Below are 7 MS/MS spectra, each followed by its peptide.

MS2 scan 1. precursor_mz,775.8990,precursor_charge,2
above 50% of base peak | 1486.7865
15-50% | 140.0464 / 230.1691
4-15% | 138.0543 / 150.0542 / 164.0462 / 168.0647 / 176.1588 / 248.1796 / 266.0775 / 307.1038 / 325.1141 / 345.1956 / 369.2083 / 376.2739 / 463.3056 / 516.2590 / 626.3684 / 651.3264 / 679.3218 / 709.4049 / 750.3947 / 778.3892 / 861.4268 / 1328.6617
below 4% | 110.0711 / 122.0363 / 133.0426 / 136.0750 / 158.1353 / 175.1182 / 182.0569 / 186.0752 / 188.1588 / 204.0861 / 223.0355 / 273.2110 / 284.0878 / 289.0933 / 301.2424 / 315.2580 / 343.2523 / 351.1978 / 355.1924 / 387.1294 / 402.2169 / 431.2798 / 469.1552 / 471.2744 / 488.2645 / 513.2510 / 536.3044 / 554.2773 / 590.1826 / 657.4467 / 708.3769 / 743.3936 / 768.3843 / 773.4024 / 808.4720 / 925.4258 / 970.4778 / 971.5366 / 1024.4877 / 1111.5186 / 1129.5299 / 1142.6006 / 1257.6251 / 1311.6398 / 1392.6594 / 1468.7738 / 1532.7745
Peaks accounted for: {"y_1 +K[TMT6plex]": 376.2739, "y_2 +S": 463.3056, "y_3 +Y": 626.3684, "y_4 +M[Oxidation]": 773.4024, "b_1 +[TMT6plex]-D": 345.1956, "b_2 +G": 402.2169, "b_3 +N": 516.2590, "b_4 +Y": 679.3218, "b_5 +V": 778.3892, "b_6 +M[Oxidation]": 925.4258, "y_4-CH4SO": 709.4049, "y_5-CH4SO": 808.4720, "y_6-CH4SO": 971.5366, "y_8-CH4SO": 1142.6006, "b_6-CH4SO": 861.4268, "b_7-CH4SO": 1024.4877, "b_8-CH4SO": 1111.5186, "a_3": 488.2645, "a_4": 651.3264, "a_5": 750.3947, "immonium Y": 136.0750, "whole tag": 230.1691}
Hits:
1) [TMT6plex]-DGNYVM[Oxidation]YSK[TMT6plex] (0.90)

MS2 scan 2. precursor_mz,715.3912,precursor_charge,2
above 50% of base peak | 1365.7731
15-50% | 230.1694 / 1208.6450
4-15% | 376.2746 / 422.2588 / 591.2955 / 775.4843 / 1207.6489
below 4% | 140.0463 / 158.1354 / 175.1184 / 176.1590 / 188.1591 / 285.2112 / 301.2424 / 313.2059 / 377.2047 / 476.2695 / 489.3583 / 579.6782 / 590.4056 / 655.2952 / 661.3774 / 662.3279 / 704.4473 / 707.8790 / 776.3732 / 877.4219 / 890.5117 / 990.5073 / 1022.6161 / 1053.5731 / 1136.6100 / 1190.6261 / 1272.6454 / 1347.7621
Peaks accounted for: {"y_1 +K[TMT6plex]": 376.2746, "y_2 +L": 489.3583, "y_3 +T": 590.4056, "y_4 +N": 704.4473, "y_5 +A": 775.4843, "y_6 +D": 890.5117, "y_7 +Y": 1053.5731, "b_1 +[TMT6plex]-M[Oxidation]": 377.2047, "b_3 +YD": 655.2952, "b_2-CH4SO": 476.2695, "b_3-CH4SO": 591.2955, "b_4-CH4SO": 662.3279, "b_5-CH4SO": 776.3732, "b_6-CH4SO": 877.4219, "b_7-CH4SO": 990.5073, "whole tag": 230.1694}
Hits:
1) [TMT6plex]-M[Oxidation]YDANTLK[TMT6plex] (0.90)

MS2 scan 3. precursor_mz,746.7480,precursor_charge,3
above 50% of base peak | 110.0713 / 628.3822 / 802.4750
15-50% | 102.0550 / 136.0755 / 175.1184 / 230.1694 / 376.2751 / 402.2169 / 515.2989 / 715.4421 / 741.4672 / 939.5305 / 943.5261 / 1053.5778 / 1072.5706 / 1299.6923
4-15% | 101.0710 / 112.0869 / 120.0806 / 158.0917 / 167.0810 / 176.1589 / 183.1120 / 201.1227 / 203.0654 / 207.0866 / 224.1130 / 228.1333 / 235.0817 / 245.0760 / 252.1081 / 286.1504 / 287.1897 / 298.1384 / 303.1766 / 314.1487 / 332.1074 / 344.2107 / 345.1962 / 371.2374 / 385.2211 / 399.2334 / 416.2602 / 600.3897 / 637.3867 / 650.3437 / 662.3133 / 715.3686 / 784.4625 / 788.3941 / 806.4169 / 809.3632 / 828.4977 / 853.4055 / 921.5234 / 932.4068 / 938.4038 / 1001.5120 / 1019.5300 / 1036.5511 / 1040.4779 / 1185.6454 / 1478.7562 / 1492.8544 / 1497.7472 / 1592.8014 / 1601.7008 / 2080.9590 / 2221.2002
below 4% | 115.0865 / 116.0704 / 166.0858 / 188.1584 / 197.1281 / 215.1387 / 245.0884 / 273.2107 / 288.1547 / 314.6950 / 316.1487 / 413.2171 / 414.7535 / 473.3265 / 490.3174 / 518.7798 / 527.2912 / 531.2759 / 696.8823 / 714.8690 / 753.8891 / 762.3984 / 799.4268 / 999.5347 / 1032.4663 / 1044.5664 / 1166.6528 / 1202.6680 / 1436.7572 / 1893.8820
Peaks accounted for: {"y_1 +R": 175.1184, "y_3 +GA": 303.1766, "y_4 +L": 416.2602, "y_7 +SLV": 715.4421, "y_8 +S": 802.4750, "y_9 +H": 939.5305, "y_10 +N": 1053.5778, "y_10^2": 527.2912, "y_11 +L": 1166.6528, "y_14 +SDE": 1497.7472, "b_1 +[TMT6plex]-G": 287.1897, "b_2 +D": 402.2169, "b_3 +L": 515.2989, "b_4 +I": 628.3822, "b_5 +I": 741.4672, "b_6 +S": 828.4977, "b_7 +D": 943.5261, "b_8 +E": 1072.5706, "b_9 +L": 1185.6454, "b_10 +N": 1299.6923, "b_11 +H": 1436.7572, "b_12^2 +S": 762.3984, "y_1-NH3": 158.0917, "y_3-NH3": 286.1504, "y_4-NH3": 399.2334, "y_8-H2O": 784.4625, "y_9-H2O": 921.5234, "y_10-NH3": 1036.5511, "y_10-NH3^2": 518.7798, "b_12-NH3^2": 753.8891, "b_13-H2O": 1592.8014, "a_4": 600.3897, "a_8": 1044.5664, "int(IS-H2O)": 183.1120, "int(IS)": 201.1227, "int(SD)": 203.0654, "int(NH-CO)": 224.1130, "int(LN)": 228.1333, "int(DE)": 245.0760, "int(NH)": 252.1081, "int(SSL)": 288.1547, "int(ISD-H2O)": 298.1384, "int(ISD)": 316.1487, "int(SDE)": 332.1074, "immonium E": 102.0550, "immonium H": 110.0713, "immonium R-NH3": 112.0869, "whole tag": 230.1694}
Hits:
1) [TMT6plex]-GDLIISDELNHSSLVLGAR (0.99)

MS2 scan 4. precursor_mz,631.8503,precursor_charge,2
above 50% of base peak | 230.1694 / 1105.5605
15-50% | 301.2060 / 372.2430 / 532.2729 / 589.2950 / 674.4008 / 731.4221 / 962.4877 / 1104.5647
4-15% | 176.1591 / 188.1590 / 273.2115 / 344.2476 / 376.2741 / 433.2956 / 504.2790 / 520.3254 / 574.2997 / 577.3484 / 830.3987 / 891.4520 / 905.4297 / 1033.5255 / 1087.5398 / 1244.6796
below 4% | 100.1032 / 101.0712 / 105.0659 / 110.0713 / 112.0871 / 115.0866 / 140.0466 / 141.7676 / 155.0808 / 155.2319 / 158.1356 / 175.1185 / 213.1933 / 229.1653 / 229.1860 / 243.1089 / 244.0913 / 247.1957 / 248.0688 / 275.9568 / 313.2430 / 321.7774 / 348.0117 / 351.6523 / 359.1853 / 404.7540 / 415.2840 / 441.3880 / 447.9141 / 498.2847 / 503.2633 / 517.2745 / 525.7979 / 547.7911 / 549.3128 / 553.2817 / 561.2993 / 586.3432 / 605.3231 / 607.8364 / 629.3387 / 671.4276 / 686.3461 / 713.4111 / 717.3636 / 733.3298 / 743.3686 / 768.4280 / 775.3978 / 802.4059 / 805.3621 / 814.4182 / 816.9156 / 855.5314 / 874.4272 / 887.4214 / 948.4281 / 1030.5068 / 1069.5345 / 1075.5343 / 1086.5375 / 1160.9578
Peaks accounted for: {"y_1 +K[TMT6plex]": 376.2741, "y_2 +G": 433.2956, "y_3 +S": 520.3254, "y_4 +G": 577.3484, "y_5 +P": 674.4008, "y_6 +G": 731.4221, "y_7 +C[Carbamidomethyl]": 891.4520, "y_8 +A": 962.4877, "b_1 +[TMT6plex]-A": 301.2060, "b_2 +A": 372.2430, "b_3 +C[Carbamidomethyl]": 532.2729, "b_4 +G": 589.2950, "b_5 +P": 686.3461, "b_6 +G": 743.3686, "b_7 +S": 830.3987, "b_8 +G": 887.4214, "y_2-H2O": 415.2840, "y_6-H2O": 713.4111, "y_7-NH3": 874.4272, "a_1": 273.2115, "a_2": 344.2476, "a_3": 504.2790, "a_4": 561.2993, "a_7": 802.4059, "int(GP)": 155.0808, "whole tag": 230.1694}
Hits:
1) [TMT6plex]-AAC[Carbamidomethyl]GPGSGK[TMT6plex] (0.99)

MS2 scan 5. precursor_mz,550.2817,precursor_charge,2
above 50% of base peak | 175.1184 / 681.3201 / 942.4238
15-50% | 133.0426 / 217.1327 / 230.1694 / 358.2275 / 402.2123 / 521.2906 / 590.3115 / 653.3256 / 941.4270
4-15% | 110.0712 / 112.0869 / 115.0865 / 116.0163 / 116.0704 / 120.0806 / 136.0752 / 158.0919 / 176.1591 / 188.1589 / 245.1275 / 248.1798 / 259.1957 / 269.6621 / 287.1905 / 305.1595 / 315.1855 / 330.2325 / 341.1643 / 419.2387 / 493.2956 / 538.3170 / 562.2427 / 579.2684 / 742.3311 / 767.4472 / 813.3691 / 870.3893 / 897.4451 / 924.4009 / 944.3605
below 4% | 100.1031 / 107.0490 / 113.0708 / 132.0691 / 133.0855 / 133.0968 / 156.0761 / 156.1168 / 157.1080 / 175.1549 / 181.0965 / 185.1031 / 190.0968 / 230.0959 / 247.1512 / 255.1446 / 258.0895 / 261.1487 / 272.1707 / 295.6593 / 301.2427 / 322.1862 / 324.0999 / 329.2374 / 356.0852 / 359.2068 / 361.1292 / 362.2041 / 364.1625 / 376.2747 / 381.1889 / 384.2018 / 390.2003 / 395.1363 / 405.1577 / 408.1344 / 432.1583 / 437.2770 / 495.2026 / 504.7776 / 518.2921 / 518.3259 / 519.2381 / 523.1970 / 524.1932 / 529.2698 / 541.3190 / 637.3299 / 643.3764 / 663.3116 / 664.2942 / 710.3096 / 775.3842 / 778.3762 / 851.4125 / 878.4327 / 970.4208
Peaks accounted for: {"y_1 +R": 175.1184, "y_2 +F": 322.1862, "y_3 +P": 419.2387, "y_4 +C[Carbamidomethyl]": 579.2684, "y_5 +Y": 742.3311, "y_6 +A": 813.3691, "b_1 +[TMT6plex]-G": 287.1905, "b_2 +A": 358.2275, "b_3 +Y": 521.2906, "b_4 +C[Carbamidomethyl]": 681.3201, "b_5 +P": 778.3762, "y_1-H2O": 157.1080, "y_1-NH3": 158.0919, "y_2-NH3": 305.1595, "y_3-NH3": 402.2123, "y_4-NH3": 562.2427, "b_4-H2O": 663.3116, "a_1": 259.1957, "a_2": 330.2325, "a_3": 493.2956, "a_4": 653.3256, "int(AYC[Carbamidomethyl])": 395.1363, "int(C[Carbamidomethyl]PF)": 405.1577, "immonium R-NH3": 112.0869, "immonium F": 120.0806, "immonium C(cam)": 133.0426, "immonium Y": 136.0752, "whole tag": 230.1694}
Hits:
1) [TMT6plex]-GAYC[Carbamidomethyl]PFR (0.99)

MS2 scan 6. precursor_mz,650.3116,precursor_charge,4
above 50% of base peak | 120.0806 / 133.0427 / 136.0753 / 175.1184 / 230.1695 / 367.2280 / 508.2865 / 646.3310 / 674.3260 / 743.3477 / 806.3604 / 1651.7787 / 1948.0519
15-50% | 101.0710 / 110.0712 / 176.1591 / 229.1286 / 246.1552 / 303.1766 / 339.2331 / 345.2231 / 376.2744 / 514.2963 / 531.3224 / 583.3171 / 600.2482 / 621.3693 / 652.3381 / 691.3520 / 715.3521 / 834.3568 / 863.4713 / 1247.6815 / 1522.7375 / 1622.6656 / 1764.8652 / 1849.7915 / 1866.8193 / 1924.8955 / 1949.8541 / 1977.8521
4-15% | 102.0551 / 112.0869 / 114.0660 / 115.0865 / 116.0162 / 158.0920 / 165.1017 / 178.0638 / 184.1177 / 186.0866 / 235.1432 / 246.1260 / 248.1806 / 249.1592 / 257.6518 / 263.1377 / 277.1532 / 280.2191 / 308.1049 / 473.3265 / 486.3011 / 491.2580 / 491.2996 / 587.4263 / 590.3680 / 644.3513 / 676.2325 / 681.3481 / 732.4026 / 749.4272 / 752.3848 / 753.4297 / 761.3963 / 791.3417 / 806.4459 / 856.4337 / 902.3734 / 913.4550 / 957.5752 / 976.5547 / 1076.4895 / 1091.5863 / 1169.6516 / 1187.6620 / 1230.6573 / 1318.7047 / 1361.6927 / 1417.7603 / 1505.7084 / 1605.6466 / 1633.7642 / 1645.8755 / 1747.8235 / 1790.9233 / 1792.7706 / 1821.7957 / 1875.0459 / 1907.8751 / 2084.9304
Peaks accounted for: {"y_1 +R": 175.1184, "y_2 +A": 246.1552, "y_3 +V": 345.2231, "y_4 +Y": 508.2865, "y_5 +L": 621.3693, "y_6 +Q": 749.4272, "y_7 +G": 806.4459, "y_8 +G": 863.4713, "y_9 +L": 976.5547, "y_10 +D": 1091.5863, "y_11 +R": 1247.6815, "y_13 +C[Carbamidomethyl]D": 1522.7375, "y_14 +E": 1651.7787, "y_15 +L": 1764.8652, "y_16 +C[Carbamidomethyl]": 1924.8955, "y_17 +C[Carbamidomethyl]": 2084.9304, "b_1 +[TMT6plex]-H": 367.2280, "b_1^2": 184.1177, "b_2 +F": 514.2963, "b_2^2": 257.6518, "b_3 +C[Carbamidomethyl]": 674.3260, "b_4 +C[Carbamidomethyl]": 834.3568, "b_6 +LE": 1076.4895, "b_10": 1622.6656, "b_12 +LG": 1792.7706, "b_13 +G": 1849.7915, "b_14 +Q": 1977.8521, "y_1-NH3": 158.0920, "y_2-NH3": 229.1286, "y_4-NH3": 491.2580, "y_6-NH3": 732.4026, "y_11-NH3": 1230.6573, "y_13-NH3": 1505.7084, "y_14-H2O": 1633.7642, "y_15-NH3": 1747.8235, "y_16-NH3": 1907.8751, "b_10-NH3": 1605.6466, "a_1": 339.2331, "a_2": 486.3011, "a_3": 646.3310, "a_4": 806.3604, "a_13": 1821.7957, "a_14": 1949.8541, "int(GQ)": 186.0866, "int(YV-CO)": 235.1432, "int(LY-CO)": 249.1592, "int(YV)": 263.1377, "int(LY)": 277.1532, "int(FC[Carbamidomethyl])": 308.1049, "immonium Q": 101.0710, "immonium E": 102.0551, "immonium H": 110.0712, "immonium R-NH3": 112.0869, "immonium F": 120.0806, "immonium C(cam)": 133.0427, "immonium Y": 136.0753, "whole tag": 230.1695}
Hits:
1) [TMT6plex]-HFC[Carbamidomethyl]C[Carbamidomethyl]LEC[Carbamidomethyl]DRDLGGQLYVAR (0.99)

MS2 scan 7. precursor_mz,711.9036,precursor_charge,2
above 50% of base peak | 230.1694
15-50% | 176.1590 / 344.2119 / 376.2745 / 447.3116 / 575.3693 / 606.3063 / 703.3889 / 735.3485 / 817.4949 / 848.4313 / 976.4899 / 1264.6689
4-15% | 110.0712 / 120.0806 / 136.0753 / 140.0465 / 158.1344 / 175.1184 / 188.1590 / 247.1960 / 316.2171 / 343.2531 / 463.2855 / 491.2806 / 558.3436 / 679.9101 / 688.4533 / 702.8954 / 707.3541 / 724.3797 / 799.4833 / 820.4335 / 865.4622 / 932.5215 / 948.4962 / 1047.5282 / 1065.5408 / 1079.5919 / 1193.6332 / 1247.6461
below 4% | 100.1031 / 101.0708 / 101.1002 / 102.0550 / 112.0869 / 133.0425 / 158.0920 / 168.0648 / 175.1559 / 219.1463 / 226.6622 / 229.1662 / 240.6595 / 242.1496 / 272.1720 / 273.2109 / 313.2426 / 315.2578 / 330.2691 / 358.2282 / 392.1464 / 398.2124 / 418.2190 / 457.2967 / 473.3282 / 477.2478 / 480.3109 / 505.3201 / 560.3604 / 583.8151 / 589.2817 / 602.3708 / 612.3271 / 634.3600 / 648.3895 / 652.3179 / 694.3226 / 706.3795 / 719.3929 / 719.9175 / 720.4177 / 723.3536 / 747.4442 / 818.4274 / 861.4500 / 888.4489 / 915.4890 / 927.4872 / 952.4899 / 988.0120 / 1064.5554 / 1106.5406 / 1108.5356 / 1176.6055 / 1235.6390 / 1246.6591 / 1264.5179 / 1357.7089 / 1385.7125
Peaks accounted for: {"y_1 +K[TMT6plex]": 376.2745, "y_2 +A": 447.3116, "y_3 +Q": 575.3693, "y_4 +L": 688.4533, "y_5 +E": 817.4949, "y_6 +D": 932.5215, "y_7 +F": 1079.5919, "b_1 +[TMT6plex]-N": 344.2119, "b_2 +F": 491.2806, "b_3 +D": 606.3063, "b_4 +E": 735.3485, "b_5 +L": 848.4313, "b_6 +Q": 976.4899, "b_7 +A": 1047.5282, "y_3-NH3": 558.3436, "y_5-H2O": 799.4833, "y_6-NH3": 915.4890, "b_3-NH3": 589.2817, "a_1": 316.2171, "a_2": 463.2855, "a_4": 707.3541, "a_5": 820.4335, "a_6": 948.4962, "parent-H2O^2": 702.8954, "parent-NH3^2": 703.3889, "int(LQ)": 242.1496, "int(FDE)": 392.1464, "immonium Q": 101.0708, "immonium E": 102.0550, "immonium F": 120.0806, "whole tag": 230.1694}
Hits:
1) [TMT6plex]-NFDELQAK[TMT6plex] (0.99)

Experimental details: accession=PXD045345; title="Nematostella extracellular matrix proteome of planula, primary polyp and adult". Derived from Nematostella vectensis. The proteins had been digested by trypsin. The peptides were measured on Q Exactive.